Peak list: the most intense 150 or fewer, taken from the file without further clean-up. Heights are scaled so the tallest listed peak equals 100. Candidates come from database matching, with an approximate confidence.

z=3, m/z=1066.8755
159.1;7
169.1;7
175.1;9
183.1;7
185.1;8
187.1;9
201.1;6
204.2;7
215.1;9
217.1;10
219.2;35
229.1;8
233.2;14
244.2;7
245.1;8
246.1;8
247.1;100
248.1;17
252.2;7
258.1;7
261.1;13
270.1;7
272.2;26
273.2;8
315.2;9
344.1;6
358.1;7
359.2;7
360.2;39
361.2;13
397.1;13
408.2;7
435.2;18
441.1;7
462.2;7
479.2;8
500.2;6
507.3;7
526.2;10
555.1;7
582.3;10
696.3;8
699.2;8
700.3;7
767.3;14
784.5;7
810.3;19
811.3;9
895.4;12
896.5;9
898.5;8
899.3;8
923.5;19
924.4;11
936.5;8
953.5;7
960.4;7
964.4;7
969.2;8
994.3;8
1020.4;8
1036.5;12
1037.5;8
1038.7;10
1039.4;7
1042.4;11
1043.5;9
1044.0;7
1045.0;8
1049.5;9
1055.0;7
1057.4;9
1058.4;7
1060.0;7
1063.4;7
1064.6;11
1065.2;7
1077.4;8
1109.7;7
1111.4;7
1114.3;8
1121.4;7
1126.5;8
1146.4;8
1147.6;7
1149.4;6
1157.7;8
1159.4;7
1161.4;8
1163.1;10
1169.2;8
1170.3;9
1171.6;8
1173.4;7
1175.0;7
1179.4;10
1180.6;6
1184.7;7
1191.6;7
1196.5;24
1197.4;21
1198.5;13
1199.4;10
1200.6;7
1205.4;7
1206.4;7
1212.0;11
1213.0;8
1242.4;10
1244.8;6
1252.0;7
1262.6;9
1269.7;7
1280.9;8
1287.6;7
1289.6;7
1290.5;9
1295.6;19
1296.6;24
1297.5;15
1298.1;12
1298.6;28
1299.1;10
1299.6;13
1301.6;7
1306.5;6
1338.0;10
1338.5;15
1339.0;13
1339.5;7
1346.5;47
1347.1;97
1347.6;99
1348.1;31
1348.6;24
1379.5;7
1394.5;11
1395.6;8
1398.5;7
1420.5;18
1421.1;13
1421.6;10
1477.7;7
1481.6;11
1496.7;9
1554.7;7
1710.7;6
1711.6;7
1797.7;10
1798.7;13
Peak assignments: 175.1 (y1+ +R); 272.2 (y2+ +P); 435.2 (y3+ +Y); 582.3 (y4+ +F); 696.3 (y5+ +N); 810.3 (y6+ +N); 923.5 (y7+ +L); 1036.5 (y8+ +L); 1196.5 (y9+ +C(+57.02)); 1295.6 (y10+ +V); 899.3 (y16++); 1298.6 (y23++); 1347.1 (y24++ +P); 247.1 (b2+ +VF); 360.2 (b3+ +I); 507.3 (b4+ +F); 229.1 (b2-H2O+); 219.2 (a2+); 361.2 (b3+ isotope); 811.3 (y6+ isotope); 924.4 (y7+ isotope); 1037.5 (y8+ isotope); 1197.4 (y9+ isotope)
Proposed sequence: VFIFPPSDEQLKSGTASVVC(+57.02)LLNNFYPR
Est. probability: 90%
Modifications: carbamidomethylation on C20
Formula: C147H224N36O42S
Calculated monoisotopic mass: 3197.6220 Da
Precursor mass error: -5.4 ppm
Explained intensity: 30%
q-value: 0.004
Specificity: one end was not made by the enzyme
Order not shown by the fragments: V1-F2, P6-K12, S13-V18

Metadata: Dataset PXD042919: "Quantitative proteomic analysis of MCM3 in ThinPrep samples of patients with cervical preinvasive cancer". The biological material was derived from Homo sapiens. Sample conditions: material: cervical cytology cells (ThinPrep liquid-based sample); method: Orbitrap Fusion Lumos, DDA. Enzyme used for proteolysis: trypsin. MS2 resolution: low (0.5 m/z tolerance).